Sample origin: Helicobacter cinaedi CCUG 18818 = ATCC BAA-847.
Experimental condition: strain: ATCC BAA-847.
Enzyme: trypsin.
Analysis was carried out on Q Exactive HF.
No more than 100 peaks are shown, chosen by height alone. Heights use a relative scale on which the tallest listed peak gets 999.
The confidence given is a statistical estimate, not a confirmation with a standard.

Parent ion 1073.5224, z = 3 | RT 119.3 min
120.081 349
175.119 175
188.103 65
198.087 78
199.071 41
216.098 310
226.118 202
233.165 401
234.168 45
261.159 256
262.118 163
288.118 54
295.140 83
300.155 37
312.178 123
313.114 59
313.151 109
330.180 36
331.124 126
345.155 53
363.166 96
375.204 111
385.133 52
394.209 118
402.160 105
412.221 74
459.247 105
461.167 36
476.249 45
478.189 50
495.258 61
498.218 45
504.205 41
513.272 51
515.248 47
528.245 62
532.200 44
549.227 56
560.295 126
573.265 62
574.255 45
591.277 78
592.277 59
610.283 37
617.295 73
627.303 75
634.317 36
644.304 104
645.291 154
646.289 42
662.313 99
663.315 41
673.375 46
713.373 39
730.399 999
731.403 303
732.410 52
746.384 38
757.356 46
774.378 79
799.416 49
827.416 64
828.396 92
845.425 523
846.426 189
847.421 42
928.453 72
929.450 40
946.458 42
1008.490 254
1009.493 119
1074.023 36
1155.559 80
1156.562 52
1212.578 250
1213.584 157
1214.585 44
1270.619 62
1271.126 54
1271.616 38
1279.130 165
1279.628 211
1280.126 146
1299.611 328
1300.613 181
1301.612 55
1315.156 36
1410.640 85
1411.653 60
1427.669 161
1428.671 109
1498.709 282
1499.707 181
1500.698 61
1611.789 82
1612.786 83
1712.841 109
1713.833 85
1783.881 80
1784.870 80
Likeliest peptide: LFNTDAPQSVTNFATLAQSGFYN[+0.9840]GLTFHR, 99%
Calculated monoisotopic mass: 3217.5469 Da; Intensity explained: 86%; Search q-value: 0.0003; Protein's organism: Helicobacter cinaedi; Residues whose order the peaks leave open: L1-F2, P7-F13
Matched peaks: y1 175.119, y2 312.178, y3 459.247, y4 560.295, y5 673.375, y6 730.399, y7 845.425, y8 1008.490, y9 1155.559, y10 1212.578, y11 1299.611, y12 1427.669, y13 1498.709, y14 1611.789, y15 1712.841, y16 1783.881, y23++ 1279.130, b2 261.159, b3 375.204, b4 476.249, b5 591.277, b6 662.313, y6-NH3 713.373, y7-H2O 827.416, y7-NH3 828.396, y12-NH3 1410.640, b5-H2O 573.265, b5-NH3 574.255, b6-H2O 644.304, b6-NH3 645.291, a2 233.165, a6 634.317, internal-NT-CO 188.103, internal-NT-H2O 198.087, internal-NT 216.098, internal-PQ 226.118, internal-FN 262.118, internal-TDA 288.118, internal-PQS-H2O 295.140, internal-NTD-H2O 313.114, internal-PQS 313.151, internal-NTD 331.124, internal-FNT-H2O 345.155, internal-FNT 363.166, internal-NTDA 402.160, internal-PQSV 412.221, internal-FNTD 478.189, imm(F) 120.081, a2 13C 234.168, b5 13C 592.277, b6-NH3 13C 646.289, b6 13C 663.315, y6 13C 731.403, y6 13C2 732.410, y7 13C 846.426, y8 13C 1009.493, y9 13C 1156.562, y10 13C 1213.584, y10 13C2 1214.585, y23++ 13C 1279.628, y23++ 13C2 1280.126, y11 13C 1300.613, y11 13C2 1301.612, y12-NH3 13C 1411.653, y12 13C 1428.671, y13 13C 1499.707, y13 13C2 1500.698, y14 13C 1612.786, y15 13C 1713.833, y16 13C 1784.870